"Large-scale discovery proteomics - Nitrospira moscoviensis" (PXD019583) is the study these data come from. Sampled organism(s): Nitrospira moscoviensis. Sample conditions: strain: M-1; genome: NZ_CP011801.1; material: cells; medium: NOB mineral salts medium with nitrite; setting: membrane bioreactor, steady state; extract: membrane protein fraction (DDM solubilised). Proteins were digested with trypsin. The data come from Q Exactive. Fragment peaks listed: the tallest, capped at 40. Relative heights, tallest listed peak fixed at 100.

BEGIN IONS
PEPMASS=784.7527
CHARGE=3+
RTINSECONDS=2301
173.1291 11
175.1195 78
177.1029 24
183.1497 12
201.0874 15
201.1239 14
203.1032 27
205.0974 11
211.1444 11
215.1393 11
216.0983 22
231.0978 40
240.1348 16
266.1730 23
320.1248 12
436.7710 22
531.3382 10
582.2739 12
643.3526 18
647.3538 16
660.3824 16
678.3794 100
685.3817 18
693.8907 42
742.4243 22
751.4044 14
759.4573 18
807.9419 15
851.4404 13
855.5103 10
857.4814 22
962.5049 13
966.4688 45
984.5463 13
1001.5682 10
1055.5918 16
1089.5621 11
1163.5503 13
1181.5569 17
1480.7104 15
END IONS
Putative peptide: GFDYRVLDQSVAEIVETVRR (firm)
Mods: none; Chemical formula: C103H166N30O33; Monoisotopic mass: 2351.2234 Da; Error: +5.5 ppm; Intensity explained: 91%; Backbone bonds with an ion: 13 of 19; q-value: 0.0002; Protein match: Small ribosomal subunit protein uS10 (rpsJ, A0A0K2G9K4); Residues: 13-32
Interpreted peaks: 173.1291 (int TV-CO), 175.1195 (y1), 177.1029 (a2), 201.0874 (int AE), 201.1239 (int TV), 203.1032 (int ET-CO), 205.0974 (b2), 216.0983 (int QS), 231.0978 (int ET), 266.1730 (y4++), 320.1248 (b3), 436.7710 (y7++), 531.3382 (y4), 582.2739 (b10-H2O++), 643.3526 (y5-NH3), 660.3824 (y5), 678.3794 (y17+++), 685.3817 (y12-NH3++), 693.8907 (y12++), 742.4243 (y6-NH3), 751.4044 (y13++), 759.4573 (y6), 807.9419 (y14++), 851.4404 (b7), 855.5103 (y7-NH3), 857.4814 (y15++), 966.4688 (b8), 984.5463 (y8-NH3), 1001.5682 (y8), 1055.5918 (y9-NH3), 1089.5621 (b19++), 1163.5503 (b10-H2O), 1181.5569 (b10), 1480.7104 (b13)